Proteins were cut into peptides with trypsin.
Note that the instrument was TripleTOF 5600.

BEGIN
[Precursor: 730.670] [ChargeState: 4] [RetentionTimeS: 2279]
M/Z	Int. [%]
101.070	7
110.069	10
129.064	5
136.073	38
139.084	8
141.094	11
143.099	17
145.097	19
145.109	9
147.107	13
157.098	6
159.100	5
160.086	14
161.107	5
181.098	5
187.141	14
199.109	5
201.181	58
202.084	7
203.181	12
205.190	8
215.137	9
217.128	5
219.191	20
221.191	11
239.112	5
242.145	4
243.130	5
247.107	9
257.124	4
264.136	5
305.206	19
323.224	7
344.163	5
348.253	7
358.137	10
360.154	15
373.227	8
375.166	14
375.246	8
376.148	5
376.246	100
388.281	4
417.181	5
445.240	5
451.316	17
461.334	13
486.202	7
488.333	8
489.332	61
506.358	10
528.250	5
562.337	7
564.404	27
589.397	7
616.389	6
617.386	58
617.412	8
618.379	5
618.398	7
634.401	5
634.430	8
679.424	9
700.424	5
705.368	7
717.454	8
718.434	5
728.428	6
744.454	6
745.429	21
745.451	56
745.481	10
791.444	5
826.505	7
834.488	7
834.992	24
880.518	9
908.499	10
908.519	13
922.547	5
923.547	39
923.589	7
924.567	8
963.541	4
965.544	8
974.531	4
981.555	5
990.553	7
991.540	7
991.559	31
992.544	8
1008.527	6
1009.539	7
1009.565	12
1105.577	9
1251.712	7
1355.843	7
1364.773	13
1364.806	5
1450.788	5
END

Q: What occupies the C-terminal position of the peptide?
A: Lysine, written K.

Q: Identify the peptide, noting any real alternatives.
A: [+304.2054]-ALQQYTLEPSEK[+304.2054]PFDLK[+304.2054]
Estimated probability: 99%

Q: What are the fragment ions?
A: 451.316: y1, 564.404: y2, 679.424: y3, 826.505: y4, 923.547: y5, 1355.843: y6, 834.992: y9++, 376.246: b1, 489.332: b2, 617.386: b3, 745.451: b4, 908.519: b5, 1009.565: b6, 1251.712: b8, 728.428: b4-NH3, 991.559: b6-H2O, 992.544: b6-NH3, 990.553: b12-NH3++, 348.253: a1, 461.334: a2, 589.397: a3, 717.454: a4, 880.518: a5, 215.137: internal TL, 257.124: internal QQ, 360.154: internal PFD, 101.070: Imm-Q, 136.073: Imm-Y

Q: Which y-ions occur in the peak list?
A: y1, y2, y3, y4, y5, y6 and y9.

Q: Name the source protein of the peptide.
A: Coatomer subunit gamma-1 (Copg1, Q9QZE5), residues 561 to 577.

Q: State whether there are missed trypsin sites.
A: Missed cleavages: none.

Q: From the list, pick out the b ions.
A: b1, b2, b3, b4, b5, b6 and b8.